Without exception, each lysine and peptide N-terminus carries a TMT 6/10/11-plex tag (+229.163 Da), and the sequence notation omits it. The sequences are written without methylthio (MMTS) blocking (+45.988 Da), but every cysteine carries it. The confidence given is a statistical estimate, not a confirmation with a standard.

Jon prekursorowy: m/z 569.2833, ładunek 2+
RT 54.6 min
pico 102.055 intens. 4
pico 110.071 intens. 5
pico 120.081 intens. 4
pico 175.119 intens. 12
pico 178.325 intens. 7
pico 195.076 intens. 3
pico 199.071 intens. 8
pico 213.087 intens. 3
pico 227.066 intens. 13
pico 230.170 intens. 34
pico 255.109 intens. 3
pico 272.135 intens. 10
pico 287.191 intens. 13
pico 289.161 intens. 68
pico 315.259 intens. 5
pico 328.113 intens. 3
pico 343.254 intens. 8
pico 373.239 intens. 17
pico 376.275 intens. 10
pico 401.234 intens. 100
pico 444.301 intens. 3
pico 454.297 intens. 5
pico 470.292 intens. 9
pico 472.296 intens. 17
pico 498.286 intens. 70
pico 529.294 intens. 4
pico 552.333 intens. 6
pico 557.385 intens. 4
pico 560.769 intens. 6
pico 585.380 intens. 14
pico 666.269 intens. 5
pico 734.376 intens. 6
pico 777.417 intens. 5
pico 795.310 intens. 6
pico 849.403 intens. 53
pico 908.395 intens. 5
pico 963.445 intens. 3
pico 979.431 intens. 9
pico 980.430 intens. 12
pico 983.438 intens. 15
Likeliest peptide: LELCDNR
Chance of being right: 0.99
Could also be: nothing close
Formula: C43[13C]4H81N12[15N]O15S2
Precursor mass error: -0.1 ppm
Matched intensity: 44%
Cleavages seen: 6 of 6
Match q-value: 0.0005
Protein: Cytochrome b-c1 complex subunit 6, mitochondrial (Uqcrh, P99028)
Location: 48-54
Taxon: Mus musculus
Measured neutral mass: 1136.552 Da
Fragment assignments:
y1 175.119
y2 289.161
y5 666.269
y6 795.310
b1 343.254
b2 472.296
b3 585.380
b4 734.376
b5 849.403
b6 963.445
y2-17 272.135
a1 315.259
a2 444.301
a3 557.385
p-17^2 560.769
immonium E 102.055
whole tag 230.170

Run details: The sample derives from Mus musculus. Recorded for this sample: strain: C57BL/6J; material: quadriceps muscle; extract: TiO2 phosphopeptide enrichment (acetyl-lysine flow-through); sex: female; mixed groups: young, aged, aged + Corylin, pooled reference. Cleavage enzyme: trypsin. Run on Orbitrap Fusion Lumos.